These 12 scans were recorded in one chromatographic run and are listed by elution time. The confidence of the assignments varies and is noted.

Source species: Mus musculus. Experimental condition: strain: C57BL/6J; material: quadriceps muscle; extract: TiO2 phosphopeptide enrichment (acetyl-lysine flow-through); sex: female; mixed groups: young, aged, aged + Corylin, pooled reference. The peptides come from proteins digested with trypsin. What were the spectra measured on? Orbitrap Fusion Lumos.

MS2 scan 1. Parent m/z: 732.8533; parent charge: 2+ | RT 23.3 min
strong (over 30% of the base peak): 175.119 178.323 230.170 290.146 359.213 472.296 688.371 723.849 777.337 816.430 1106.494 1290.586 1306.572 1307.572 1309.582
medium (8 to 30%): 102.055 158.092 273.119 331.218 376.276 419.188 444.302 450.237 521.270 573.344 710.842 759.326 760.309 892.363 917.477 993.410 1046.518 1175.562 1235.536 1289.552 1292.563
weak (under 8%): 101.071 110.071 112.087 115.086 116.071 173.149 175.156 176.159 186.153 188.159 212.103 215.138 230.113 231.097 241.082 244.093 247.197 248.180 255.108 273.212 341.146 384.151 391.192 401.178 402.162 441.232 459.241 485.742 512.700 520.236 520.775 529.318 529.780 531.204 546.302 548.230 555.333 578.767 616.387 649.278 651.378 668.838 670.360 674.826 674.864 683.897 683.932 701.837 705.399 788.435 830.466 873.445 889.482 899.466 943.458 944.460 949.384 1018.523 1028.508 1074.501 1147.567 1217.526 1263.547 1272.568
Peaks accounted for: y1+ +R = 175.119, y2+ +D = 290.146, y3+ +E = 419.188, y4+ +E = 548.230, y5+ +T = 649.278, y6+ +Q = 777.337, y7+ +D = 892.363, y8+ +T = 993.410, y9+ +L = 1106.494, b1+ +[TMT6plex]-E = 359.213, b2+ +L = 472.296, b3+ +T = 573.344, b4+ +D = 688.371, b5+ +Q = 816.430, b6+ +T = 917.477, b7+ +E = 1046.518, b8+ +E = 1175.562, b9+ +D = 1290.586, y1-NH3+ = 158.092, y2-NH3+ = 273.119, y3-H2O+ = 401.178, y3-NH3+ = 402.162, y4-NH3+ = 531.204, y6-H2O+ = 759.326, y6-NH3+ = 760.309, b3-H2O+ = 555.333, b4-H2O+ = 670.360, b6-H2O+ = 899.466, b7-H2O+ = 1028.508, b9-H2O+ = 1272.568, a1+ = 331.218, a2+ = 444.302, a5+ = 788.435, a6+ = 889.482, a7+ = 1018.523, a8+ = 1147.567, parent-H2O++ = 723.849, QT-H2O internal = 212.103, LT internal = 215.138, QT internal = 230.113, TE internal = 231.097, DQ internal = 244.093, immonium Q = 101.071, immonium E = 102.055, immonium R-NH3 = 112.087, intact tag = 230.170
Proposed peptide: [TMT6plex]-ELTDQTEEDR 0.75

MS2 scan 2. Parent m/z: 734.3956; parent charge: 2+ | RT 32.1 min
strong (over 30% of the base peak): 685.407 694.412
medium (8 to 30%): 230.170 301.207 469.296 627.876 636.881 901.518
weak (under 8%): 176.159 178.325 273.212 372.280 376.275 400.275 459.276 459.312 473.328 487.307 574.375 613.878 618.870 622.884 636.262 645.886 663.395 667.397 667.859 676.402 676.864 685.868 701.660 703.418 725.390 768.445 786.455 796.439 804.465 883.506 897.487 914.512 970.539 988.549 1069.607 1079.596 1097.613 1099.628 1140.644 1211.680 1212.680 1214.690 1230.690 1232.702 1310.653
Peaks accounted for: y2+ +K[TMT6plex]P = 473.328, y3+ +T = 574.375, y4+ +E = 703.418, y5+ +T = 804.465, y6+ +P = 901.518, b1+ +[TMT6plex]-A = 301.207, b2+ +V = 400.275, b8++ = 676.864, y5-H2O+ = 786.455, y6-H2O+ = 883.506, y7-H3PO4+ = 970.539, y8-H3PO4+ = 1069.607, b3-H3PO4+ = 469.296, b5-H3PO4+ = 667.397, b6-H3PO4+ = 796.439, b7-H3PO4+ = 897.487, b8-H3PO4++ = 627.876, b8-H2O++ = 667.859, a1+ = 273.212, a2+ = 372.280, parent-H3PO4++ = 685.407, parent-H2O++ = 725.390, TK[TMT6plex] internal = 459.312, intact tag = 230.170
Proposed peptide: [TMT6plex]-AVS[Phospho]PTETK[TMT6plex]P 0.98

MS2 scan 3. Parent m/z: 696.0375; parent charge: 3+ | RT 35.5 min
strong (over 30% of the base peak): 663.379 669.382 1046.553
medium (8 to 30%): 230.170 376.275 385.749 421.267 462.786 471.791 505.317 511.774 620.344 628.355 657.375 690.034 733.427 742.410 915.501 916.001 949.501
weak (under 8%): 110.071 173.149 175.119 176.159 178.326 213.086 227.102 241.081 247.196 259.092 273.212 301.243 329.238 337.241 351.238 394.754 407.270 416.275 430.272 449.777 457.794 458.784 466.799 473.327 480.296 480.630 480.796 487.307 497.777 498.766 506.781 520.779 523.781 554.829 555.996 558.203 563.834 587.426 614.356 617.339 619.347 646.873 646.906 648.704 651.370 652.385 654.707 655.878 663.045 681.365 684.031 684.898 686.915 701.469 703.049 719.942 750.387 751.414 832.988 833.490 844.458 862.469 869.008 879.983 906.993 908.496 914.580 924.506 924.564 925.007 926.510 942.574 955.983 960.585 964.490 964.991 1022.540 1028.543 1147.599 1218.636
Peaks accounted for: y1+ +K[TMT6plex] = 376.275, y2+ +E = 505.317, y3+ +N[Deamidated] = 620.344, y4+ +L = 733.427, y5+ +E = 862.469, b1+ +[TMT6plex]-K[TMT6plex] = 587.426, b2+ +N = 701.469, b2++ = 351.238, b3++ +S = 394.754, b4++ +A = 430.272, b5+ +T = 960.585, b5++ = 480.796, y2-H2O+ = 487.307, y5-H2O+ = 844.458, y7-H3PO4+ = 1028.543, b3-H2O++ = 385.749, b4-H2O++ = 421.267, b5-H2O+ = 942.574, b5-H2O++ = 471.791, b7-H3PO4++ = 563.834, b8-H3PO4++ = 628.355, b9-H3PO4++ = 684.898, b10-H3PO4++ = 742.410, parent-H3PO4+++ = 663.379, parent-H2O+++ = 690.034, intact tag = 230.170
Proposed peptide: [TMT6plex]-K[TMT6plex]NSATPS[Phospho]ELN[Deamidated]EK[TMT6plex] 0.90

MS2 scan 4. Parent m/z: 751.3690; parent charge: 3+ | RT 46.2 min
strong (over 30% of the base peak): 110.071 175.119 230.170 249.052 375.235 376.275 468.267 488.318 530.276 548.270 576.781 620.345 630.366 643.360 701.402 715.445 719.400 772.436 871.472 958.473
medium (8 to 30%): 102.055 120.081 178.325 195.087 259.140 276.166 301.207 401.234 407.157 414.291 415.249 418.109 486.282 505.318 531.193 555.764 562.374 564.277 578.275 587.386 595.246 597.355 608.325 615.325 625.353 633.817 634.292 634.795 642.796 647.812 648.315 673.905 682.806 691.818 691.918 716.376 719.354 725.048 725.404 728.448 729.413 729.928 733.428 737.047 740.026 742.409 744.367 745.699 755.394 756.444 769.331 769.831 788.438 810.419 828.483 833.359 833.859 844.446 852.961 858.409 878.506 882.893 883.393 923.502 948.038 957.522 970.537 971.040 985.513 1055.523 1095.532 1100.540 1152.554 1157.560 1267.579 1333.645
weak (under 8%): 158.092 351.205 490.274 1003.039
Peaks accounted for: y1+ +R = 175.119, y2+ +T = 276.166, y3+ +V = 375.235, y4+ +I = 488.318, y5+ +V = 587.386, y6+ +Q = 715.445, y7+ +Y[Phospho] = 958.473, y8+ +H = 1095.532, y8++ = 548.270, y9+ +G = 1152.554, y9++ = 576.781, y10+ +N[Deamidated] = 1267.579, y10++ = 634.292, b2+ +[TMT6plex]-GQ = 415.249, b3+ +D = 530.276, b4+ +L = 643.360, b5+ +I = 756.444, b6+ +D = 871.472, b7+ +N = 985.513, b8+ +N[Deamidated] = 1100.540, b9+ +G = 1157.560, b10++ +H = 647.812, b11++ +Y[Phospho] = 769.331, b12++ +Q = 833.359, b13++ +V = 882.893, y1-NH3+ = 158.092, y2-NH3+ = 259.140, y11-NH3++ = 682.806, b4-H2O+ = 625.353, a5+ = 728.448, a7+ = 957.522, parent-NH3+++ = 745.699, GH internal = 195.087, immonium H = 110.071, intact tag = 230.170, y10++ isotope = 634.795, b10++ isotope = 648.315, b11++ isotope = 769.831, b12++ isotope = 833.859, b13++ isotope = 883.393
Proposed peptide: [TMT6plex]-GQDLIDNN[Deamidated]GHY[Phospho]QVIVTR 0.90

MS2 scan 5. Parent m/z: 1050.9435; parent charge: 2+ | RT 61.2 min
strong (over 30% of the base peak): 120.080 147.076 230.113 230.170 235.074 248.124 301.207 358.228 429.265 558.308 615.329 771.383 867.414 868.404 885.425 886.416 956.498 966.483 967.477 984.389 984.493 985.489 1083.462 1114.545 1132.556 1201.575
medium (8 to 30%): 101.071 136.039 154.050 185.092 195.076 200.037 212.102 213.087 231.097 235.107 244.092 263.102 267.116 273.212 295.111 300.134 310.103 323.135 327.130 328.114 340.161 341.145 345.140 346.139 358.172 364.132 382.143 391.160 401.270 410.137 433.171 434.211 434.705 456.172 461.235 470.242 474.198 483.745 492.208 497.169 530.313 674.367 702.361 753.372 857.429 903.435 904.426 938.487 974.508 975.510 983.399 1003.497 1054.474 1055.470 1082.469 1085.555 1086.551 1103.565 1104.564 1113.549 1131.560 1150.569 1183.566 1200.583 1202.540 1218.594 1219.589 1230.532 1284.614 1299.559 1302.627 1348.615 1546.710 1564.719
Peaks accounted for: y1+ +Q = 147.076, y2+ +T = 248.124, b1+ +[TMT6plex]-A = 301.207, b2+ +G = 358.228, b3+ +A = 429.265, b4+ +E = 558.308, b5+ +G = 615.329, b6+ +S = 702.361, b8+ +S[Phospho]N = 983.399, b9+ +V = 1082.469, y2-H2O+ = 230.113, y2-NH3+ = 231.097, y3-H2O+ = 358.172, b7-H3PO4+ = 771.383, b8-H3PO4+ = 885.425, b9-H3PO4+ = 984.493, b10-H3PO4+ = 1131.560, b11-H3PO4+ = 1218.594, a1+ = 273.212, a3+ = 401.270, a4+ = 530.313, a6+ = 674.367, a9+ = 1054.474, DQT-H2O internal = 327.130, DQT internal = 345.140, FSM[Oxidation]-H2O internal = 364.132, FSM[Oxidation] internal = 382.143, FDQ internal = 391.160, M[Oxidation]FD internal = 410.137, FDQT internal = 492.208, SM[Oxidation]FD internal = 497.169, immonium Q = 101.071, immonium F = 120.080, intact tag = 230.170, b9-H3PO4+ isotope = 985.489, a9+ isotope = 1055.470
Proposed peptide: [TMT6plex]-AGAEGSS[Phospho]NVFSM[Oxidation]FDQTQ 0.95

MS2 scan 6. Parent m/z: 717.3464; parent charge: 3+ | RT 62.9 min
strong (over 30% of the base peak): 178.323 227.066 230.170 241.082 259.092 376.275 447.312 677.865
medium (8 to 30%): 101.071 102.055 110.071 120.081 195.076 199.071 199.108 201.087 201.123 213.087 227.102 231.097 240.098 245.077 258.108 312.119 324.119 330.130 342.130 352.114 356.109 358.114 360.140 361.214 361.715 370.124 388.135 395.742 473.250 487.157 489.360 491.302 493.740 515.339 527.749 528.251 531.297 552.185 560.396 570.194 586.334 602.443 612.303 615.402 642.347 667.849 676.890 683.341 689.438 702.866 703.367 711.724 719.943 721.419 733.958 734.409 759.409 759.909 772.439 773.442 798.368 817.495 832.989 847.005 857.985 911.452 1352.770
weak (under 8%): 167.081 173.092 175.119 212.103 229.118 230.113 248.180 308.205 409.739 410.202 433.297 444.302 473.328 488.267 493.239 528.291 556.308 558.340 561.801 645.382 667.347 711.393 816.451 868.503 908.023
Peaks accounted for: y1+ +K[TMT6plex] = 376.275, y3+ +SC[Methylthio] = 612.303, y4+ +A = 683.341, y5+ +D = 798.368, y6+ +I = 911.452, b2+ +[TMT6plex]-TI = 444.302, b3+ +A = 515.339, b5++ +HS[Phospho] = 410.202, b5-H3PO4+ = 721.419, b5-H3PO4++ = 361.214, b6-H3PO4++ = 409.739, b7-H2O++ = 493.239, immonium H = 110.071, immonium F = 120.081, intact tag = 230.170, b5-H3PO4++ isotope = 361.715, b7-H2O++ isotope = 493.740
Proposed peptide: [TMT6plex]-TIAHS[Phospho]PSSFIDASC[Methylthio]K[TMT6plex] via the M+2 peak 0.98

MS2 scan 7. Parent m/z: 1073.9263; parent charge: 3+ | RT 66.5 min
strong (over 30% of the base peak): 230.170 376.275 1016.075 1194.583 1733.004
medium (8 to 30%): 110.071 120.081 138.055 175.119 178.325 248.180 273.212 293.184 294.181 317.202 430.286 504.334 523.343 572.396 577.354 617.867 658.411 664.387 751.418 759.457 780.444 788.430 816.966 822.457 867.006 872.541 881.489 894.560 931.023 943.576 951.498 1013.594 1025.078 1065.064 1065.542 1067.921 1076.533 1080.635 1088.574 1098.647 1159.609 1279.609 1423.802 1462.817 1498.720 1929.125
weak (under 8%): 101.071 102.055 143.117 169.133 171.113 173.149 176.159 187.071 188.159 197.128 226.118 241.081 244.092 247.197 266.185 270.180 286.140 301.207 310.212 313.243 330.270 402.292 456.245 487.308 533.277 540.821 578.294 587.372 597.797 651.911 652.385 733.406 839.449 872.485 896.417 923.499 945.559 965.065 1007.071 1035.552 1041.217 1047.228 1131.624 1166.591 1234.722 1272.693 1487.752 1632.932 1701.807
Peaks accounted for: y1+ +K[TMT6plex] = 376.275, y3+ +PV = 572.396, y6+ +PPQ = 894.560, y10+ = 1423.802, y13+ +PLV = 1733.004, y13++ = 867.006, y15+ +PV = 1929.125, y15++ = 965.065, y16++ +P = 1013.594, b1+ +[TMT6plex]-S = 317.202, b2+ +L = 430.286, b3+ +F = 577.354, b4+ +S = 664.387, b5+ +S = 751.418, b6+ +A = 822.457, b7+ +E = 951.498, b8+ +N = 1065.542, b9+ +E = 1194.583, b12+ +PPV = 1487.752, b5-H2O+ = 733.406, a2+ = 402.292, a7+ = 923.499, a9+ = 1166.591, parent-H2O+++ = 1067.921, LVG internal = 270.180, PPV internal = 294.181, VPL internal = 310.212, immonium Q = 101.071, immonium E = 102.055, immonium F = 120.081, intact tag = 230.170
Proposed peptide: [TMT6plex]-SLFSSAENEPPVPLVGNW[Oxidation]RPPQPVK[TMT6plex] 0.70

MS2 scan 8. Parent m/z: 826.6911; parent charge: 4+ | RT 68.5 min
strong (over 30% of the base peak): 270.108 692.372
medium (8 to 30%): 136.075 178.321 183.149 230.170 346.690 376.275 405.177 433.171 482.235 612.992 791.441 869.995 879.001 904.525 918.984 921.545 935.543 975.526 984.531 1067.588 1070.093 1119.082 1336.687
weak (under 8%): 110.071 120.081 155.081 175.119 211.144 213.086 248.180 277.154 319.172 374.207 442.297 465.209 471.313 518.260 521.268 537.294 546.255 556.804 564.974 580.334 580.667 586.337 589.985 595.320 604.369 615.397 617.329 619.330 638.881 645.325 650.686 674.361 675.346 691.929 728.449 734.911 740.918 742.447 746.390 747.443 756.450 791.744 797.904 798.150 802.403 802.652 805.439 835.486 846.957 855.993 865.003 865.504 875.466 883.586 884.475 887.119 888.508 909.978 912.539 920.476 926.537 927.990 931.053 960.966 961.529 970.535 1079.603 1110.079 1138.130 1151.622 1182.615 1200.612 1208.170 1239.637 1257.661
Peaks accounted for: y1+ +R = 175.119, y3+ +SG = 319.172, y4+ +Y = 482.235, y5+ +I = 595.320, y6+ +P = 692.372, y6++ = 346.690, y7+ +V = 791.441, y8+ +L = 904.525, y9+ +Y = 1067.588, y10+ +N[Deamidated] = 1182.615, y11+ +G = 1239.637, y12+ +P = 1336.687, b6++ = 604.369, b9++ +SGE = 740.918, b10++ +E = 805.439, b10+++ = 537.294, b12++ +TG = 884.475, b12+++ = 589.985, b13++ +S = 927.990, b14++ +L = 984.531, b17++ +PGN[Deamidated] = 1119.082, b17+++ = 746.390, b18++ +Y = 1200.612, y4-NH3+ = 465.209, y6-H2O+ = 674.361, y6-NH3+ = 675.346, b4-H3PO4+ = 883.586, b4-H3PO4++ = 442.297, b7-H2O++ = 638.881, b9-H3PO4++ = 691.929, b10-H3PO4++ = 756.450, b11-H2O++ = 846.957, b12-H3PO4++ = 835.486, b12-H2O++ = 875.466, b13-H3PO4++ = 879.001, b13-H2O++ = 918.984, b14-H3PO4++ = 935.543, b14-H2O++ = 975.526, b17-H3PO4++ = 1070.093, b17-H2O++ = 1110.079, b18-H3PO4++ = 1151.622, b19-H3PO4++ = 1208.170, PG internal = 155.081, LP-CO internal = 183.149, LP internal = 211.144, PGN[Deamidated] internal = 270.108, YL internal = 277.154, PIY internal = 374.207, PGN[Deamidated]Y internal = 433.171, PIYSG internal = 518.260, PGN[Deamidated]YL internal = 546.255, PGN[Deamidated]YLV internal = 645.325, immonium Y = 136.075, intact tag = 230.170
Proposed peptide: [TMT6plex]-AK[TMT6plex]RS[Phospho]LLSGEETGSLPGN[Deamidated]YLVPIYSGR 0.90

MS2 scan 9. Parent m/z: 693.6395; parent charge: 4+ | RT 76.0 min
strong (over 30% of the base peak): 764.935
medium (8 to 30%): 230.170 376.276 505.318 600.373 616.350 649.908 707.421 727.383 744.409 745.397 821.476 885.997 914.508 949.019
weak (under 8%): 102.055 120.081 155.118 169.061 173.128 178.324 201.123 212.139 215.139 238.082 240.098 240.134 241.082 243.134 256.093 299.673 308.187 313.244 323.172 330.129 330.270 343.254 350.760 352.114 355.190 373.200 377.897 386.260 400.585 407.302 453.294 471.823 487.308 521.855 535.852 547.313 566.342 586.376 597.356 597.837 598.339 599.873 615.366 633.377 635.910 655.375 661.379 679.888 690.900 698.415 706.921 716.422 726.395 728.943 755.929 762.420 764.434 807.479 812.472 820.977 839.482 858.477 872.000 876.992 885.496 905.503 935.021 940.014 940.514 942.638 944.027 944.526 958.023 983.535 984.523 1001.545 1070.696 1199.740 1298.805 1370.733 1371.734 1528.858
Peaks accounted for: no assignments
Proposed peptide: unassigned

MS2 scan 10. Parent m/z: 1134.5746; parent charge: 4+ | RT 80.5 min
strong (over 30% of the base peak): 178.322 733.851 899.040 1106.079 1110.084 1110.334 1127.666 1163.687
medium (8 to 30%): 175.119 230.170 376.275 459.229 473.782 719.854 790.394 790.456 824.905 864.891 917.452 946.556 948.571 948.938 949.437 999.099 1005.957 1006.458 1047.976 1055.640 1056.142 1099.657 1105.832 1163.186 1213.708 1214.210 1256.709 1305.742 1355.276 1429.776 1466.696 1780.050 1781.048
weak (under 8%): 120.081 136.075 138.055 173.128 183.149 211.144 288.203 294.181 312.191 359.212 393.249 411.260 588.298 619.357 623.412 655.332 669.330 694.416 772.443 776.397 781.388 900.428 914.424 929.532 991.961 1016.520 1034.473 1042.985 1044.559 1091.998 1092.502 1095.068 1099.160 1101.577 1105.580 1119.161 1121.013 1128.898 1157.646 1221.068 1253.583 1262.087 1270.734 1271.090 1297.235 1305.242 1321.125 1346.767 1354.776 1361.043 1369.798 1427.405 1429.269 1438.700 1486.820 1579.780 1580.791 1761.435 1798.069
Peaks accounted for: y1+ +R = 175.119, y2+ +I = 288.203, y8+ = 790.456, y9+ +R = 946.556, y9++ = 473.782, y17++ = 899.040, y18++ +V = 948.571, y19++ +T = 999.099, y20++ +I = 1055.640, y21++ +S = 1099.160, y22++ +G = 1127.666, y23++ +A = 1163.186, y24++ +T = 1213.708, y25++ +N = 1270.734, b1+ +[TMT6plex]-E = 359.212, b6+ = 917.452, b6++ = 459.229, b7+ +V = 1016.520, b10++ +GTY = 669.330, b11+ +E = 1466.696, b11++ = 733.851, b12+ +L = 1579.780, b12++ = 790.394, b13++ +C[Methylthio] = 864.891, b14++ +V = 914.424, y6-NH3+ = 619.357, y9-NH3+ = 929.532, y10-NH3+ = 1044.559, y11-NH3+ = 1157.646, y12-NH3+ = 1256.709, y13-NH3+ = 1369.798, y17-NH3+ = 1780.050, y22-NH3++ = 1119.161, y26-H3PO4++ = 1305.242, y27-H3PO4++ = 1354.776, y28-H3PO4++ = 1429.269, b6-NH3+ = 900.428, b12-H2O++ = 781.388, b15-H3PO4++ = 948.938, b16-H3PO4++ = 1005.957, b18-H3PO4++ = 1091.998, b22-H3PO4++ = 1271.090, a11+ = 1438.700, PI-CO internal = 183.149, PI internal = 211.144, PIT-H2O internal = 294.181, PIT internal = 312.191, ITVP internal = 411.260, PITVIV internal = 623.412, immonium Y = 136.075, intact tag = 230.170, b15-H3PO4++ isotope = 949.437, b16-H3PO4++ isotope = 1006.458, y20++ isotope = 1056.142, b18-H3PO4++ isotope = 1092.502, y21++ isotope = 1099.657, y23++ isotope = 1163.687, y24++ isotope = 1214.210, y26-H3PO4++ isotope = 1305.742, y27-H3PO4++ isotope = 1355.276, y28-H3PO4++ isotope = 1429.776, b12+ isotope = 1580.791, y17-NH3+ isotope = 1781.048
Proposed peptide: [TMT6plex]-EASREDVGTYELC[Methylthio]VS[Phospho]NTAGSITVPITVIVLDRPGPPGPIR via the M+1 peak 0.95

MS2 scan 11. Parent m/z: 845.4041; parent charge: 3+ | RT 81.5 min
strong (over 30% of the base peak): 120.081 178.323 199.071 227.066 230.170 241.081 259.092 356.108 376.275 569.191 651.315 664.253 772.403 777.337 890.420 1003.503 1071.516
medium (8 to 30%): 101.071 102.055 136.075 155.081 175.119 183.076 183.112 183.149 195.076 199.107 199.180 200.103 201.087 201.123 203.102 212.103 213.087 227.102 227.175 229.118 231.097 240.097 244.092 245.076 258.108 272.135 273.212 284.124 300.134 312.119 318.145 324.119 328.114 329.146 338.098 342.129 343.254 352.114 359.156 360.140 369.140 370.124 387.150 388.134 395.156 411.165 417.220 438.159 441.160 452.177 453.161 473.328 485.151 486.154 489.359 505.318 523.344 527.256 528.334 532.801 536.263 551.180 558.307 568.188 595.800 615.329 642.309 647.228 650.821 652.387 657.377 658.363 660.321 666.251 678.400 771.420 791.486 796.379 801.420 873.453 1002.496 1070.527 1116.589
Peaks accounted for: y1+ +R = 175.119, y3+ +C[Methylthio]N = 438.159, y5+ +PE = 664.253, y6+ +I = 777.337, y7+ +I = 890.420, y8+ +L = 1003.503, y9+ +L = 1116.589, b3+ +[TMT6plex]-ANI = 528.334, b4+ +E = 657.377, b5+ +N[Deamidated] = 772.403, b6+ +T = 873.453, b7+ +E = 1002.496, y2-NH3+ = 272.135, y5-NH3+ = 647.228, y5-NH3++ = 324.119, b8-H3PO4+ = 1071.516, a1+ = 273.212, immonium E = 102.055, immonium F = 120.081, intact tag = 230.170
Proposed peptide: [TMT6plex]-ANIEN[Deamidated]TES[Phospho]FTLLIIPEC[Methylthio]NR via the M+1 peak 0.90

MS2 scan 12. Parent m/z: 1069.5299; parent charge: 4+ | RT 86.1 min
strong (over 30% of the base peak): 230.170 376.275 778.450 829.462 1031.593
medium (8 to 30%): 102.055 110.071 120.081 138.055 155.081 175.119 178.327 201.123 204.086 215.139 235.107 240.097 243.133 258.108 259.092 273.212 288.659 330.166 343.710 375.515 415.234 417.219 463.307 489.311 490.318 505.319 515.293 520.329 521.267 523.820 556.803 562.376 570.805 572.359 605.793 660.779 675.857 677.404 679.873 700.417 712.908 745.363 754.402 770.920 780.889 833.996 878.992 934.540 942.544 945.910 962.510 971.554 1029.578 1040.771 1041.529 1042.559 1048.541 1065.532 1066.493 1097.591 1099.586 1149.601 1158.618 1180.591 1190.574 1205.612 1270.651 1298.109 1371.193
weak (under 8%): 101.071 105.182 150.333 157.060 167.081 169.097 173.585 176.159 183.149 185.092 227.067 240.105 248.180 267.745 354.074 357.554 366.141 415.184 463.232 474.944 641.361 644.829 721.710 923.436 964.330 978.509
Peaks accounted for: y1+ +K[TMT6plex] = 376.275, y2+ +S = 463.307, y3+ +V = 562.376, y4+ +D = 677.404, y5+ +T = 778.450, y7+ +GV = 934.540, y8+ +P = 1031.593, y9+ +C[Methylthio] = 1180.591, b4+ = 572.359, b5+ +Q = 700.417, b6+ +E = 829.462, b7+ +L = 942.544, b8+ +S = 1029.578, b9+ +E = 1158.618, ELS internal = 330.166, immonium Q = 101.071, immonium E = 102.055, immonium H = 110.071, intact tag = 230.170
Proposed peptide: [TMT6plex]-VGSVQELSELSETVLETLHDAM[Oxidation]HETLC[Methylthio]PGVTDVSK[TMT6plex] via the M+1 peak 0.75; alternatively [TMT6plex]-VGSVQELSELSETVLETLHDAMH[Oxidation]ETLC[Methylthio]PGVTDVSK[TMT6plex] via the M+1 peak 0.05; alternatively [TMT6plex]-VGSVQELSELSETVLETLH[Oxidation]DAMHETLC[Methylthio]PGVTDVSK[TMT6plex] via the M+1 peak 0.05